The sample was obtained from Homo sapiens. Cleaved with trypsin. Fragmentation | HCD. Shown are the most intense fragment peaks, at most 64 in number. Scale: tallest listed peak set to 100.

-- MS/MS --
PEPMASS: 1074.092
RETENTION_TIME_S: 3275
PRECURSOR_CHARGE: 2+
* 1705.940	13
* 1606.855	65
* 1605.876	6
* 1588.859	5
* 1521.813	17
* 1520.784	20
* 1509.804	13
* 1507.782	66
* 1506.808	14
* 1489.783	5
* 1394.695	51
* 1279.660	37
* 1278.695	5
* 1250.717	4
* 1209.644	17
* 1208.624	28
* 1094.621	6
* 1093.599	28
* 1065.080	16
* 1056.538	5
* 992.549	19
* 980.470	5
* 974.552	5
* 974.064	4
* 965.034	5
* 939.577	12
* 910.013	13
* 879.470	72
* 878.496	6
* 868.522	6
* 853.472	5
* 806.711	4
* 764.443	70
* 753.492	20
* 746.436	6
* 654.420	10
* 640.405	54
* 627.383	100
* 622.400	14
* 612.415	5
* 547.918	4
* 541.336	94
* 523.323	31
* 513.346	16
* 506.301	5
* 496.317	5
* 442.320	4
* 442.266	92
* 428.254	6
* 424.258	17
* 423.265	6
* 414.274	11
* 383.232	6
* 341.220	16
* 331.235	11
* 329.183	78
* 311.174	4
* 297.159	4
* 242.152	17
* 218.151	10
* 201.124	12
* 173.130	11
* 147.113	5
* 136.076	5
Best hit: SLQLVVLDADTIN[Deamidated]HPAQLAK, probability 0.99
Modified residues: deamidation on N13 | Explained intensity: 85% | Bonds covered: 16 of 19 | Protein: Voltage-dependent L-type calcium channel subunit beta-3 (CACNB3, P54284) | Position in protein: 263-282 | Organism: Homo sapiens
Ion assignments:
- 147.113: y1+
- 173.130: a2+
- 201.124: b2+
- 218.151: y2+
- 242.152: int(LQ)
- 297.159: int(PAQ)
- 311.174: b3-H2O+
- 329.183: b3+
- 331.235: y3+
- 341.220: int(QLV)
- 414.274: a4+
- 424.258: b4-H2O+
- 442.266: b4+
- 523.323: b5-H2O+
- 541.336: b5+
- 622.400: b6-H2O+
- 627.383: y6+
- 640.405: b6+
- 753.492: b7+
- 764.443: y7+
- 853.472: y16++
- 868.522: b8+
- 879.470: y8+
- 910.013: y17++
- 965.034: y18-H2O++
- 992.549: y9+
- 1065.080: precursor-H2O++
- 1093.599: y10+
- 1208.624: y11+
- 1250.717: b12-H2O+
- 1279.660: y12+
- 1394.695: y13+
- 1489.783: y14-H2O+
- 1507.782: y14+
- 1520.784: b14+
- 1588.859: y15-H2O+
- 1606.855: y15+
- 1705.940: y16+